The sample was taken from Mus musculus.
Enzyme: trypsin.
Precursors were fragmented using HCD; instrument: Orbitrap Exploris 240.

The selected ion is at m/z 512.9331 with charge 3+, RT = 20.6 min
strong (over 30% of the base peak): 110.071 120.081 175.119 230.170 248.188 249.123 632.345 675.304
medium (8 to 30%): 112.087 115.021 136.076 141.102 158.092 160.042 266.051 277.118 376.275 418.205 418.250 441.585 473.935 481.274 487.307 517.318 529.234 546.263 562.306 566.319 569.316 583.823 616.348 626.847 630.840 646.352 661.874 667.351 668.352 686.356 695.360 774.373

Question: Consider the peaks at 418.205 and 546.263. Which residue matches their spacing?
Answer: They sit 128.058 apart, and that matches glutamine (Q) (residue mass 128.059).

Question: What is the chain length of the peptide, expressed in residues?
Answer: Length: 11 residues.

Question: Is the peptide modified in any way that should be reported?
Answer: Yes. Modification(s): a TMT 6/10/11-plex tag on K4.

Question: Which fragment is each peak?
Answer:
mz,ion
112.09,immonium R-17
120.08,immonium F
158.09,y1-17
175.12,y1
230.17,tag ion
249.12,a2
277.12,b2
418.21,y4
487.31,internal EK[TMT6plex]
529.23,y5-17
546.26,y5
566.32,y8^2
616.35,internal EEK[TMT6plex]
630.84,y9^2
675.30,y6
686.36,y10-18^2
695.36,y10^2
774.37,y7

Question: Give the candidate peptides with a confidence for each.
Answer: FEEK[TMT6plex]VEQGGER
Posterior probability: 0.99

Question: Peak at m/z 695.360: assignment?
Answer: m/z 695.360 = y10^2; the last 10 residues (EEKVEQGGER), charge 2+.